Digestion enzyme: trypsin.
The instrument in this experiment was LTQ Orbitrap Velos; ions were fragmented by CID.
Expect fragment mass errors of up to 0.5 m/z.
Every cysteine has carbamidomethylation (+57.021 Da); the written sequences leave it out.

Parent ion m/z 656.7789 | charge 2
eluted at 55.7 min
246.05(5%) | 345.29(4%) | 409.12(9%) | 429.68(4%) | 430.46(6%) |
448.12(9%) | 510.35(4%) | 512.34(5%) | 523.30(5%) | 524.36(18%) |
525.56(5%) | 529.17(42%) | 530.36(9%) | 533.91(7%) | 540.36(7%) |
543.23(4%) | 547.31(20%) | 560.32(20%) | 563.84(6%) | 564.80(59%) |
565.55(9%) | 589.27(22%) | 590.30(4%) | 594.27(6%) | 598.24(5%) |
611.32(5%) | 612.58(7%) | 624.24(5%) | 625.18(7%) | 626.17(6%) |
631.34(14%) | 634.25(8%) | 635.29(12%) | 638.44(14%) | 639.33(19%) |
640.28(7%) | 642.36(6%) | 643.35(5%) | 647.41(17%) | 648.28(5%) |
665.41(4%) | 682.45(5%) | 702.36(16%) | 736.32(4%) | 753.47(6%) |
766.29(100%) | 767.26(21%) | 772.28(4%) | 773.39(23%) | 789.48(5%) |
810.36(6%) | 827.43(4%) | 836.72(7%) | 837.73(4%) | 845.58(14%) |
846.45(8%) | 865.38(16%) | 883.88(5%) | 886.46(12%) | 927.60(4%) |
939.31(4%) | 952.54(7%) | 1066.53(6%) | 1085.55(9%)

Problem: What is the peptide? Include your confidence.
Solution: DMNSVIEDM(+15.99)SR - 99%

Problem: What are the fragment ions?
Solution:
766.29	y6
529.17	b5-H2O
767.26	y6 isotope
547.31	b5
524.36	y4
865.38	y7
635.29	y5-H2O
409.12	y3
448.12	b4
530.36	b5-H2O isotope
952.54	y8
642.36	b6-H2O
1066.53	y9
772.28	b7-NH3

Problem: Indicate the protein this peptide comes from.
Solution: TonB-dependent transporter Oar (oar, P38370), residues 790 to 800 (not unique: other genes encoding it, 1).

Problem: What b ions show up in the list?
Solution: b4 and b5.